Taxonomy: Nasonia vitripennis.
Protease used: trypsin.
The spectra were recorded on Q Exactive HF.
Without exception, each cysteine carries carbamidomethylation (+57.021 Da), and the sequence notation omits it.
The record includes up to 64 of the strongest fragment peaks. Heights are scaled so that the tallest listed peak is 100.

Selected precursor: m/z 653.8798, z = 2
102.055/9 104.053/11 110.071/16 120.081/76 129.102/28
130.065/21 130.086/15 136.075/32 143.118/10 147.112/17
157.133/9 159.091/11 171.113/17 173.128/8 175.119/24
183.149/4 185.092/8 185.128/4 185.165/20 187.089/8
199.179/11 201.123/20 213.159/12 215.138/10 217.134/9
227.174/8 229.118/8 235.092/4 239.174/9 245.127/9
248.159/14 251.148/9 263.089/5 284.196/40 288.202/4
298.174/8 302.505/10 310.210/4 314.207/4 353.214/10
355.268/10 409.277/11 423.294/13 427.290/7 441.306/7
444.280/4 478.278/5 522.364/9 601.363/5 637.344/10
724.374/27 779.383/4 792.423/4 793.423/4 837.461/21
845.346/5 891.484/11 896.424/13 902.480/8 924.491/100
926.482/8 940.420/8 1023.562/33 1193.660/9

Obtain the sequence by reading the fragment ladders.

Precursor neutral mass is 1305.745 Da (m/z 653.8798, charge state 2+).

With water plus a proton (19.018) as the starting point, the y ladder from the C-terminus reads:
y1 175.119: +156.101 = R
y? 637.344: +462.225 = unidentified residues
y? 724.374: +87.030 = S
y? 837.461: +113.087 = L/I
y? 924.491: +87.030 = S
y? 1023.562: +99.071 = V
y? 1193.660: +170.098 = a gap that fits A + V, or G + L/I (order open)
Gap between the last y ion and the whole peptide (MH+): 113.09 = L/I

b series | from N-terminus | start H+ (1.007):
b2 171.113: +170.106 = a gap that fits A + V, or G + L/I (order open)
b3 284.196: +113.083 = L/I

The complement of y 1193.660 lies 57.01 from b 171.113: G

Partial sequence: LGLVSLS[462.225 Da]R. Each L may be isoleucine.

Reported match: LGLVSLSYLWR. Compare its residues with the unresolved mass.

462.225: YLW, 462.227 by calculation
The peptide's calculated mass is 1305.745 Da.

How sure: very strong
Peak annotations: 136.075 [immonium Y], 143.118 [a2], 159.091 [immonium W], 171.113 [b2], 175.119 [y1], 284.196 [b3], 637.344 [y4], 724.374 [y5], 837.461 [y6], 924.491 [y7], 1023.562 [y8], 1193.660 [y10]